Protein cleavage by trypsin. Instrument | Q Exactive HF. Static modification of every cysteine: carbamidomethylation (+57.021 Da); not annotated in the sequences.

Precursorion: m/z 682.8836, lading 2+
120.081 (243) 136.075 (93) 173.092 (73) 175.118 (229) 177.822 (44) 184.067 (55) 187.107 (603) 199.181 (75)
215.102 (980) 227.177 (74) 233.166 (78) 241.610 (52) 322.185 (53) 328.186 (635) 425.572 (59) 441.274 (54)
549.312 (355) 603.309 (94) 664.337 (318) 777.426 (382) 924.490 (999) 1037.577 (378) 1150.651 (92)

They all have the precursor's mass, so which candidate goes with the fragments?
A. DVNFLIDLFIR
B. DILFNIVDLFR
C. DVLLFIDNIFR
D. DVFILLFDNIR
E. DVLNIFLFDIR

Answer: C
Matched b and y ions stand at 3 for A, 3 for B, 11 for C, 5 for D and 5 for E.

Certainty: secure, 99%
Assignments:
924.490: y7
215.102: b2
328.186: b3
187.107: a2
777.426: y6
1037.577: y8
549.312: y4
664.337: y5
120.081: F immonium
175.118: y1
1150.651: y9
199.181: internal LL-CO
227.177: internal LL
441.274: b4
322.185: y2